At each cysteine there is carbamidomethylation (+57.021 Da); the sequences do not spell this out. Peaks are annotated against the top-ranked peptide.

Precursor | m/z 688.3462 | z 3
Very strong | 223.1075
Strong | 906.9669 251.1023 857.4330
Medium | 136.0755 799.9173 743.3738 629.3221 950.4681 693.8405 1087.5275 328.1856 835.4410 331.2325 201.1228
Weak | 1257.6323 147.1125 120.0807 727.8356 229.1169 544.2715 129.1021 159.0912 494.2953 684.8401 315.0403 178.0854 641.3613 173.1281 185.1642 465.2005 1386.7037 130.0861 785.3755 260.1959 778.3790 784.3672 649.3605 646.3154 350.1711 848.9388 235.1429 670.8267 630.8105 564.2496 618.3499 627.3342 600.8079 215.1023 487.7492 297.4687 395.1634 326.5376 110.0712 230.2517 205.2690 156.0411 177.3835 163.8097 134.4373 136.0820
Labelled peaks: 147.1125 (y1+ +K), 260.1959 (y2+ +L), 331.2325 (y3+ +A), 494.2953 (y4+ +Y), 641.3613 (y5+ +F), 835.4410 (y7+ +GH), 950.4681 (y8+ +D), 1087.5275 (y9+ +H), 544.2715 (y9++), 600.8079 (y10++ +L), 1257.6323 (y11+ +G), 629.3221 (y11++), 693.8405 (y12++ +E), 743.3738 (y13++ +V), 799.9173 (y14++ +L), 857.4330 (y15++ +D), 906.9669 (y16++ +V), 251.1023 (b2+ +SY), 350.1711 (b3+ +V), 465.2005 (b4+ +D), 785.3755 (b14++), 129.1021 (y1-H2O+), 130.0861 (y1-NH3+), 684.8401 (y12-H2O++), 223.1075 (a2+), 201.1228 (internal-DL-CO), 215.1023 (internal-VD), 229.1169 (internal-DL), 328.1856 (internal-VDL), 110.0712 (immonium H), 120.0807 (immonium F), 136.0755 (immonium Y)
Ranking:
#1 SYVDLVEGLHDGHFYALK: 99%
Mods: none | Monoisotopic mass: 2062.0160 Da | Error: +0.4 ppm | Source protein: Serine/threonine-protein kinase 16 (STK16, O75716) | Protein positions: 32-49 | Measured neutral mass: 2062.017 Da

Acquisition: Material from Homo sapiens was analysed. Fragmentation: HCD.